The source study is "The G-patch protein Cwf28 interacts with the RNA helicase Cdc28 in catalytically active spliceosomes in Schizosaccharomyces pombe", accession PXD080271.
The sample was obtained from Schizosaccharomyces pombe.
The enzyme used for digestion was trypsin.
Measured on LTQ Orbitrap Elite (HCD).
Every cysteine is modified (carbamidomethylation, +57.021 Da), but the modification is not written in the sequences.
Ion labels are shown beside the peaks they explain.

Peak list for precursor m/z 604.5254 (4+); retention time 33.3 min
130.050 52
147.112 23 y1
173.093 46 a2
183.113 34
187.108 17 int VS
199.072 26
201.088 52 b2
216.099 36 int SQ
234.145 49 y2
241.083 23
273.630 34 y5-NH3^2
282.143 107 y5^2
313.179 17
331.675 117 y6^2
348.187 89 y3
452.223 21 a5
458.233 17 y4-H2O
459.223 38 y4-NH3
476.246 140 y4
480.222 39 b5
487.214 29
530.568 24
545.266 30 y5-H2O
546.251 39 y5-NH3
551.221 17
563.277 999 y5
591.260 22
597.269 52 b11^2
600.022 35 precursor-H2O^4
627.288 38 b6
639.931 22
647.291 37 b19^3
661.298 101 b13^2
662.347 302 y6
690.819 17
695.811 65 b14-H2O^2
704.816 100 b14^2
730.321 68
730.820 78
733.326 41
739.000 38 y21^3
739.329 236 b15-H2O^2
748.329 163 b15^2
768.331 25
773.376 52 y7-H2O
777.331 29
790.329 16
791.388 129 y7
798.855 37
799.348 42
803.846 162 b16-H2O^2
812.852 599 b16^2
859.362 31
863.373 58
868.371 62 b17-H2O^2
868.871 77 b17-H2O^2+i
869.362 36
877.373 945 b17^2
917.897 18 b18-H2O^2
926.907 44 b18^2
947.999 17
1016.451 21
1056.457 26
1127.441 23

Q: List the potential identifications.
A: AEAAHFATQEHGASSEEVSQNSK
Confidence: secure, 99%